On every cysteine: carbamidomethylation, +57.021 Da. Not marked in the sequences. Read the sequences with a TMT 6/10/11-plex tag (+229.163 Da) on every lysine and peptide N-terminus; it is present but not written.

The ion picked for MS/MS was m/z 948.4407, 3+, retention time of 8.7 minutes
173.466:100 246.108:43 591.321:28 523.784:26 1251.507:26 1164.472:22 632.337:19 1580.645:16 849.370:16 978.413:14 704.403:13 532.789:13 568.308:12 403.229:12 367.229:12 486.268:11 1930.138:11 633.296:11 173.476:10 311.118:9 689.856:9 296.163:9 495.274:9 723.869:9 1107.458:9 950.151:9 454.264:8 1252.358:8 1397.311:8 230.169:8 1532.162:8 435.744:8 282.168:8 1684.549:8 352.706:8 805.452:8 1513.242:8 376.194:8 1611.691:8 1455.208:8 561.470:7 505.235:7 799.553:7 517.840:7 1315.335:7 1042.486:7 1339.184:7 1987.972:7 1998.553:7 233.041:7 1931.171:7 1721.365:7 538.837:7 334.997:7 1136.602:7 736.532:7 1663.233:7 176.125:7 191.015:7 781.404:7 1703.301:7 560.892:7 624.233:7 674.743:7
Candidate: HSHITTTGAQGGSQSGEESEQENSR
Conf.: 99%
Mods: only the fixed ones
Elemental formula: C109[13C]4H180N37[15N]O48
Monoisotopic mass: 2842.2917 Da
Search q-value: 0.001
From protein: Nuclear rim protein 1 (CTHT_0030390, G0S3R9)
Organism: Chaetomium thermophilum
Observed mass: 2842.300 Da
Assigned peaks:
173.466:100 [unassigned] 246.108:43 [unassigned] 591.321:28 [b3] 523.784:26 [b8-H2O²⁺] 1251.507:26 [y11] 1164.472:22 [y10] 632.337:19 [b10²⁺] 1580.645:16 [y15] 849.370:16 [y7] 978.413:14 [y8] 704.403:13 [b4] 532.789:13 [b8²⁺] 568.308:12 [b9²⁺] 403.229:12 [b5²⁺] 367.229:12 [b1] 486.268:11 [unassigned] 1930.138:11 [unassigned] 633.296:11 [y5] 173.476:10 [unassigned] 311.118:9 [unassigned] 689.856:9 [unassigned] 296.163:9 [b3²⁺] 495.274:9 [b7-H2O²⁺] 723.869:9 [b13-H2O²⁺] 1107.458:9 [y9] 950.151:9 [unassigned] 454.264:8 [b2] 1252.358:8 [unassigned] 1397.311:8 [unassigned] 230.169:8 [cleaved tag] 1532.162:8 [unassigned] 435.744:8 [unassigned] 282.168:8 [unassigned] 1684.549:8 [unassigned] 352.706:8 [b4²⁺] 805.452:8 [b5] 1513.242:8 [unassigned] 376.194:8 [y3] 1611.691:8 [unassigned] 1455.208:8 [unassigned] 561.470:7 [unassigned] 505.235:7 [y4] 799.553:7 [unassigned] 517.840:7 [unassigned] 1315.335:7 [unassigned] 1042.486:7 [unassigned] 1339.184:7 [unassigned] 1987.972:7 [unassigned] 1998.553:7 [unassigned] 233.041:7 [unassigned] 1931.171:7 [unassigned] 1721.365:7 [unassigned] 538.837:7 [unassigned] 334.997:7 [unassigned] 1136.602:7 [unassigned] 736.532:7 [unassigned] 1663.233:7 [unassigned] 176.125:7 [unassigned] 191.015:7 [unassigned] 781.404:7 [unassigned] 1703.301:7 [unassigned] 560.892:7 [unassigned] 624.233:7 [unassigned] 674.743:7 [unassigned]

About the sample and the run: Sampled organism(s): Thermochaetoides thermophila. Sample conditions: strain: CGMCC 3.17990; material: mycelium; medium: CCM medium; time: 3 days growth; temperature: 30, 50 and 55 °C mixed in one TMT set; fraction: 3. The digest was prepared with trypsin. The peptide ions were fragmented by HCD; the mass spectrometer was Q Exactive Plus.